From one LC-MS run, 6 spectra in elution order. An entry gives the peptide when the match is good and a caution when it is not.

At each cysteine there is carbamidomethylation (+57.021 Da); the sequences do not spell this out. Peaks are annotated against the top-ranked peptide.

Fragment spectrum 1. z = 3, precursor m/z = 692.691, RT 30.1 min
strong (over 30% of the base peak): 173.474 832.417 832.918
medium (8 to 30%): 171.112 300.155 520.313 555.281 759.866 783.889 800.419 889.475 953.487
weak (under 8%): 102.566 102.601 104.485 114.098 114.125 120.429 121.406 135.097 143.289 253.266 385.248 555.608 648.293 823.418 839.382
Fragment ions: 520.31 = y4+, 783.89 = y13++, 832.42 = y14++, 953.49 = y16++, 171.11 = b2+, 300.16 = b3+, 800.42 = y14-CH4SO++, 823.42 = y14-H2O++, 832.92 = y14++ 13C
Possible identities:
- VAEIPPAVHQM(ox)ETHPYLK - strong
Chemical formula: C94H146N24O27S
Matched intensity: 62%
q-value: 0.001
Precursor neutral mass: 2075.051 Da
Order not fixed by the main ion series: V1-A2, P6-H14, P15-K18

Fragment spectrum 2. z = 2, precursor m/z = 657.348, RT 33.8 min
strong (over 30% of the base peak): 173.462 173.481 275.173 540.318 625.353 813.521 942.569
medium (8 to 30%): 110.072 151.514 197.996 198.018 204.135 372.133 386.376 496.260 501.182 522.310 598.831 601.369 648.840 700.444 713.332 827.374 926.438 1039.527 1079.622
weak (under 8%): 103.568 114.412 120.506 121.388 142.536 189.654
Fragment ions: 204.14 = y2+, 275.17 = y3+, 601.37 = y6+, 700.44 = y7+, 813.52 = y8+, 942.57 = y9+, 1079.62 = y10+, 540.32 = y10++, 372.13 = b3+, 501.18 = b4+, 713.33 = b6+, 827.37 = b7+, 926.44 = b8+, 1039.53 = b9+, 625.35 = precursor-CH4SO++, 648.84 = precursor-NH3++, 110.07 = H immonium
Possible identities:
- SM(ox)HELVNVLAGK - very strong
Chemical formula: C56H96N16O18S
Matched intensity: 68%
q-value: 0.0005
Precursor neutral mass: 1312.681 Da
Order not fixed by the main ion series: S1-M2, G11-K12

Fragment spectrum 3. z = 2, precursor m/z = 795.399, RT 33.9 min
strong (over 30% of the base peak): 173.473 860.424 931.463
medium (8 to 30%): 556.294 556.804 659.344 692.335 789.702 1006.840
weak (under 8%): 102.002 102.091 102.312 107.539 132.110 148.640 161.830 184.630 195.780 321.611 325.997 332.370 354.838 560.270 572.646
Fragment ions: 692.34 = y6+, 860.42 = y8+, 931.46 = y9+, 560.27 = b6+, 659.34 = b7+
Possible identities:
- SALSSNVAPAPGSFER - strong
Chemical formula: C68H108N20O24
Matched intensity: 49%
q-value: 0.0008
Precursor neutral mass: 1588.783 Da
Order not fixed by the main ion series: S1-N6, P9-A10, P11-R16

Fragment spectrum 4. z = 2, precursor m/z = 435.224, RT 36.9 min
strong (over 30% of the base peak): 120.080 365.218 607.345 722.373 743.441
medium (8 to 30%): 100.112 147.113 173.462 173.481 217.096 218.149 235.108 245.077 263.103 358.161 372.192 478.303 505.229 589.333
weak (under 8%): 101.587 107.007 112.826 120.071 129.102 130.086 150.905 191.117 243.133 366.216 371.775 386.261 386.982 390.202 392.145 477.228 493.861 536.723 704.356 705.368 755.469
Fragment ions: 147.11 = y1+, 218.15 = y2+, 365.22 = y3+, 478.30 = y4+, 607.35 = y5+, 722.37 = y6+, 263.10 = b2+, 392.15 = b3+, 505.23 = b4+, 129.10 = y1-H2O+, 130.09 = y1-NH3+, 589.33 = y5-H2O+, 704.36 = y6-H2O+, 235.11 = a2+, 243.13 = internal EL, 245.08 = internal DE, 358.16 = internal DEL, 372.19 = internal ELF-H2O, 390.20 = internal ELF, 120.08 = F immonium
Possible identities:
- FDELFAK - very strong
Chemical formula: C42H60N8O12
Matched intensity: 68%
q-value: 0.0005
Precursor neutral mass: 868.433 Da
Order not fixed by the main ion series: none

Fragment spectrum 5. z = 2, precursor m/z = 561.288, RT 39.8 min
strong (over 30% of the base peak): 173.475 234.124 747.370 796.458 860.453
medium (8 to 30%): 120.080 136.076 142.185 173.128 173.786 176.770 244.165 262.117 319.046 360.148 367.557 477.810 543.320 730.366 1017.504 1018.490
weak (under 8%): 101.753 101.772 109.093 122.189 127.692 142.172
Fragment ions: 244.17 = y2+, 747.37 = y6+, 860.45 = y7+, 262.12 = b2+, 796.46 = y7-CH4SO+, 234.12 = a2+, 120.08 = F immonium
Possible identities:
- NFLEM(ox)NLPK - strong
Chemical formula: C50H80N12O15S
Matched intensity: 48%
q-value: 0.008
Precursor neutral mass: 1120.561 Da
Order not fixed by the main ion series: N1-F2, E4-L7, P8-K9

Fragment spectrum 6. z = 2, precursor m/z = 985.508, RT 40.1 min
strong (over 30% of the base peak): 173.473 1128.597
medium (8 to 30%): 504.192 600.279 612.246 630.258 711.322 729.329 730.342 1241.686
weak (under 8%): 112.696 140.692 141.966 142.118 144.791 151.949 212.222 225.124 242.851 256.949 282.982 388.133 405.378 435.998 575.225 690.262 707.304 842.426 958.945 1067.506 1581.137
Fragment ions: 1128.60 = y11+, 1241.69 = y12+, 630.26 = b5+, 729.33 = b6+, 842.43 = b7+, 1067.51 = b9+, 225.12 = b2-H2O+, 612.25 = b5-H2O+, 711.32 = b6-H2O+, 388.13 = internal EEE
Possible identities:
- ELEEEVLPQSGNLNTVAK - weak
Precursor neutral mass: 1969.001 Da

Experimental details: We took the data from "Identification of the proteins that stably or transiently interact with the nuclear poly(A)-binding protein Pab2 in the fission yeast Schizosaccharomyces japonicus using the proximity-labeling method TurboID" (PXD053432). The material is from Schizosaccharomyces japonicus. Sample details: material: vegetative cells; genotype: parental strain (untagged); treatment: no bait (parental control); extract: streptavidin enrichment of biotinylated proteins. The protease here was trypsin. MS2 spectra: HCD, acquired on Orbitrap Fusion.